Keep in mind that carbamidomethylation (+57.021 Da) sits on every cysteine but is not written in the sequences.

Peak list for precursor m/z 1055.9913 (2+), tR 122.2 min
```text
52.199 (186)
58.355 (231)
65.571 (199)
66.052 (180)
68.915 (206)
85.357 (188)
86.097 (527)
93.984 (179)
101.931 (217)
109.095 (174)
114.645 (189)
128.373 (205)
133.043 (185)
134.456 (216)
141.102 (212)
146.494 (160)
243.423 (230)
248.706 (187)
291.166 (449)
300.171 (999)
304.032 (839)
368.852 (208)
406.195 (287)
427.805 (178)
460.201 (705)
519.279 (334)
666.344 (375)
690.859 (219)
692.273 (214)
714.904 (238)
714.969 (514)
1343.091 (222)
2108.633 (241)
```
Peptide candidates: {"IWCFGPDTTGPNVFLDGSK": "probable"}
Modified residues: only the fixed ones
Calculated monoisotopic mass: 2109.9830 Da
Mass error: -7.1 ppm
Explained intensity: 39%
Backbone bonds with an ion: 6 of 18
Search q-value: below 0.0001
Source protein: Elongation factor 2 (CNAG_06840, J9VJJ6)
Protein positions: 629-647
Species: Cryptococcus neoformans
Neutral mass: 2109.968 Da
Order not fixed by the main ion series: I1-W2, F4-V13, G17-K19
Annotated peaks:
m/z 86.097: L/I immonium
m/z 133.043: C(cam) immonium
m/z 291.166: y3
m/z 300.171: b2
m/z 406.195: y4
m/z 460.201: b3
m/z 519.279: y5
m/z 666.344: y6

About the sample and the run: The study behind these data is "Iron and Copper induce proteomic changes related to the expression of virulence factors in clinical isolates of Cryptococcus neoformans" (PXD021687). Organism(s): Cryptococcus neoformans VNI. Recorded for this sample: strain: clinical isolate 2807 (VNI); material: cytoplasmic protein extract of yeast cells; medium: minimal medium. Proteins were proteolysed with trypsin. Instrument = Q Exactive HF.